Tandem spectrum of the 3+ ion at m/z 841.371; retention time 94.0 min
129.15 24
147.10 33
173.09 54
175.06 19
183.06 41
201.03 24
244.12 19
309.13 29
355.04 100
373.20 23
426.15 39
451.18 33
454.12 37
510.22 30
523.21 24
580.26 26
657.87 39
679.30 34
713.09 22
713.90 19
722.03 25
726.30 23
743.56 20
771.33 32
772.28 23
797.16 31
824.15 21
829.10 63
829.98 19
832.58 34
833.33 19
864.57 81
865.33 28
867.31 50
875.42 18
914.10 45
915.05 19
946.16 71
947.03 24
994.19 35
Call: EAGDVC[Carbamidomethyl]YADVQKDGM[Oxidation]GMVEYLR, 95%
PTMs: carbamidomethylation on C6 and oxidation on M15 | Calculated monoisotopic mass: 2521.0923 Da | Cleavages seen: 14 of 21 | Measured neutral mass: 2521.091 Da | Order not fixed by the main ion series: E1-A2, G3-D4, V5-C6, K12-D13, G14-M15, G16-M17, Y20-L21
Explained peaks:
129.15 24 unassigned
147.10 33 unassigned
173.09 54 a2
175.06 19 y1
183.06 41 b2-H2O
201.03 24 b2
244.12 19 unassigned
309.13 29 unassigned
355.04 100 b4-H2O
373.20 23 b4
426.15 39 unassigned
451.18 33 y3
454.12 37 b5-H2O
510.22 30 unassigned
523.21 24 unassigned
580.26 26 y4
657.87 39 y11++
679.30 34 y5
713.09 22 unassigned
713.90 19 unassigned
722.03 25 y12++
726.30 23 b13++
743.56 20 unassigned
771.33 32 y13++
772.28 23 unassigned
797.16 31 unassigned
824.15 21 unassigned
829.10 63 y14++
829.98 19 unassigned
832.58 34 unassigned
833.33 19 unassigned
864.57 81 y15++
865.33 28 unassigned
867.31 50 y7
875.42 18 unassigned
914.10 45 unassigned
915.05 19 unassigned
946.16 71 y16++
947.03 24 unassigned
994.19 35 unassigned

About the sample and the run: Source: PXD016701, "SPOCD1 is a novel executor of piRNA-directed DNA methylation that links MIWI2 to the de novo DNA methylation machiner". The specimen is from Mus musculus. Sample conditions: material: foetal testis; time: embryonic day 16.5; genotype: Spocd1 HA-tagged (Spocd1HA/+); treatment: benzonase; extract: anti-HA immunoprecipitation. The protease here was trypsin. Setup: Orbitrap Fusion Lumos, HCD. The fragment scans are low resolution (about ±0.5 m/z).